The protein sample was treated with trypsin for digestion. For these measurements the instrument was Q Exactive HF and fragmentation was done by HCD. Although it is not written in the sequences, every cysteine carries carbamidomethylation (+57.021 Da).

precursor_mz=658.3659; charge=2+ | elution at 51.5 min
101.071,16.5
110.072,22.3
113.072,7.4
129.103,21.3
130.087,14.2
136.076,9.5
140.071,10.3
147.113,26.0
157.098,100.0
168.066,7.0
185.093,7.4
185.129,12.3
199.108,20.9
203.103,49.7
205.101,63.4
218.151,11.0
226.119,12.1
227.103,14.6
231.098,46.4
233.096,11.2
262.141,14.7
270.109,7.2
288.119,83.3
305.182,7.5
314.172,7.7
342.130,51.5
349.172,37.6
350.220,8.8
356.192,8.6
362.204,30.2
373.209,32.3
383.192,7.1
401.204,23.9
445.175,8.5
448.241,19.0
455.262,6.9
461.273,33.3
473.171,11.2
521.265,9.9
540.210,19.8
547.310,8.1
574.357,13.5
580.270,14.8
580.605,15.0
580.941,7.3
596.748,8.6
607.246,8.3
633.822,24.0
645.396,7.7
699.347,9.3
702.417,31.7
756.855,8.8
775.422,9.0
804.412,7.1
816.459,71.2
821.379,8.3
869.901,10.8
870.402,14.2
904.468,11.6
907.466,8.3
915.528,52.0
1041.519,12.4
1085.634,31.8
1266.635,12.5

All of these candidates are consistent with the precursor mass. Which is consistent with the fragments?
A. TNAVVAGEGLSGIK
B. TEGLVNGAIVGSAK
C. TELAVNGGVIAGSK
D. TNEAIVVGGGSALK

(B)

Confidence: 99%
Assignments:
int(VG): 157.098
b3: 288.119
y9: 816.459
y10: 915.528
a2: 203.103
b2: 231.098
y5: 461.273
a4: 373.209
y12: 1085.634
y8: 702.417
y4: 362.204
y1: 147.113
b4: 401.204
y1-H2O: 129.103
y1-NH3: 130.087
y6: 574.357
int(AI): 185.129
y2: 218.151
int(NGAI): 356.192
y7: 645.396
y3: 305.182
b3-H2O: 270.109
b4-H2O: 383.192